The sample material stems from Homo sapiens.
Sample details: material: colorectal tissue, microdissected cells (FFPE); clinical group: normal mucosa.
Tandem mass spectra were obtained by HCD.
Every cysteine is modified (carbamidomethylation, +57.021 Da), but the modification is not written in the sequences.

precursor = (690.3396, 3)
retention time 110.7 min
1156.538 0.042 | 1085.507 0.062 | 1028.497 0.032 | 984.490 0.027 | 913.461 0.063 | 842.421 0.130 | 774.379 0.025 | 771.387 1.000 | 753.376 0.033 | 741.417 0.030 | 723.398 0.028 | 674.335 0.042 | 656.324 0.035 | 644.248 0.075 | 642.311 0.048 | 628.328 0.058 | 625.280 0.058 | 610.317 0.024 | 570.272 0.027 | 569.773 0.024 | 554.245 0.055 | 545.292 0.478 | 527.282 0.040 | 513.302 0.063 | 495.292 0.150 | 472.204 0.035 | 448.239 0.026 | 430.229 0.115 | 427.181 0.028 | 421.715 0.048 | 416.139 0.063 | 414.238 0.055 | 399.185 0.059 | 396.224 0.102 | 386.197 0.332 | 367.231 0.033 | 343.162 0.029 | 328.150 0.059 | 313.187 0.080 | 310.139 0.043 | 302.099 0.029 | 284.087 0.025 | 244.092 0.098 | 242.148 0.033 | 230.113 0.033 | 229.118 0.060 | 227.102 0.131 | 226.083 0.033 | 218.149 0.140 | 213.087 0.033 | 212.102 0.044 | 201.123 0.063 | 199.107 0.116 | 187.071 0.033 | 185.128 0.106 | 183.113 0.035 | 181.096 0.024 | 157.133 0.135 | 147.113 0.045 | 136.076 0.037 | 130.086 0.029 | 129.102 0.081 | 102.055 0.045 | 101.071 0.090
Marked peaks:
101.071  imm Q
102.055  imm E
129.102  y1-H2O
130.086  y1-NH3
147.113  y1
157.133  a2
181.096  internal PT-H2O
185.128  b2
187.071  internal EG
199.107  internal PT
201.123  y2-NH3
212.102  internal QT-H2O
218.149  y2
226.083  internal NE-H2O
227.102  internal PE
229.118  internal DL
230.113  internal QT
242.148  internal LQ
244.092  internal NE
284.087  internal EGD-H2O
302.099  internal EGD
310.139  internal EPT-H2O
313.187  b3
328.150  internal EPT
343.162  internal DLN
386.197  y7²⁺
396.224  b4-H2O
399.185  internal PTEA
414.238  b4
416.139  internal NEGD
421.715  y8²⁺
430.229  y4-H2O
448.239  y4
472.204  internal DLNE
495.292  b5-H2O
513.302  b5
527.282  y5-H2O
545.292  y5
554.245  internal PEPTE
610.317  b6-H2O
625.280  internal PEPTEA
628.328  b6
656.324  y6-H2O
674.335  y6
723.398  b7-H2O
741.417  b7
753.376  y7-H2O
771.387  y7
842.421  y8
913.461  y9
984.490  b9
1028.497  y10
1085.507  y11
1156.538  b11
Sequence: ALQTVDLNEGDAAPEPTEAK
Estimated probability: 0.99
Mods: none; Chemical formula: C87H141N23O35; Calculated mass: 2067.9960 Da; Precursor mass error: +0.4 ppm; Protein match: Breast carcinoma-amplified sequence 1 (BCAS1, O75363); Taxon: Homo sapiens; Neutral mass: 2067.997 Da